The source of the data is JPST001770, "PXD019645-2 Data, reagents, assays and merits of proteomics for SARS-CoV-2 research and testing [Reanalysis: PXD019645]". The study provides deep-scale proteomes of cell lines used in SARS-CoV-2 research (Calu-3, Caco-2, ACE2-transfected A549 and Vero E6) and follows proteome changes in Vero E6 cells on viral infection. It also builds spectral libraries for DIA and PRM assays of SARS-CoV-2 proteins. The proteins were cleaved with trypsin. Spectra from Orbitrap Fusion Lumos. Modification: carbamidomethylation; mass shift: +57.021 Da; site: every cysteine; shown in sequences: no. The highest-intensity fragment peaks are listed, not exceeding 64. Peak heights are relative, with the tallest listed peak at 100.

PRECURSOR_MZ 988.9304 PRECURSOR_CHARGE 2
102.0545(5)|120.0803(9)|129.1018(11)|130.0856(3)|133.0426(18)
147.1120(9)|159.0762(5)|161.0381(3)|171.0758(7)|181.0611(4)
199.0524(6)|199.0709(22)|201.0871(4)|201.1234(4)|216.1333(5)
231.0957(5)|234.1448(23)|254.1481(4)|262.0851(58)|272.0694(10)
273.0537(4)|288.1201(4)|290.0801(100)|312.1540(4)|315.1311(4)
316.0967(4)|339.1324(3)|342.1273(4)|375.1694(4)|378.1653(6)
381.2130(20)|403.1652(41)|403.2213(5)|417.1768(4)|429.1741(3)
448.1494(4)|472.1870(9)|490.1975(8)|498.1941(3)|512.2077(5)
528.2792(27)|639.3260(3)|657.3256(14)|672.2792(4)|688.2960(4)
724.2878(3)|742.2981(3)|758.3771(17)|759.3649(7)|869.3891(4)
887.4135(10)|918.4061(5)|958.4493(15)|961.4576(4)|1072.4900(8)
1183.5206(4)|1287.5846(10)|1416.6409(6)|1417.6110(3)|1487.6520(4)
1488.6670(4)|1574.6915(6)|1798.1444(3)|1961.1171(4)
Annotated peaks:
m/z 147.1120: y1
m/z 234.1448: y2
m/z 381.2130: y3
m/z 528.2792: y4
m/z 657.3256: y5
m/z 758.3771: y6
m/z 887.4135: y7
m/z 958.4493: y8
m/z 1072.4900: y9
m/z 1287.5846: y11
m/z 1416.6409: y12
m/z 1487.6520: y13
m/z 1574.6915: y14
m/z 290.0801: b2
m/z 403.1652: b3
m/z 490.1975: b4
m/z 129.1018: y1-H2O
m/z 130.0856: y1-NH3
m/z 216.1333: y2-H2O
m/z 869.3891: y7-H2O
m/z 1183.5206: y10-NH3
m/z 272.0694: b2-H2O
m/z 472.1870: b4-H2O
m/z 133.0426: a1
m/z 262.0851: a2
m/z 375.1694: a3
m/z 159.0762: internal-SA
m/z 201.0871: internal-AE
m/z 201.1234: internal-LS
m/z 231.0957: internal-ET
m/z 288.1201: internal-SAE
m/z 315.1311: internal-NAE
m/z 378.1653: internal-TEF
m/z 102.0545: immonium E
m/z 120.0803: immonium F
m/z 1488.6670: y13 iso1
Sequence: CELSAESQNAETEFFSK (high)
Mods: only the fixed ones
Molecular formula: C83H125N21O33S
Explained intensity: 79%
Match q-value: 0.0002
Residues whose order the peaks leave open: C1-E2, S7-Q8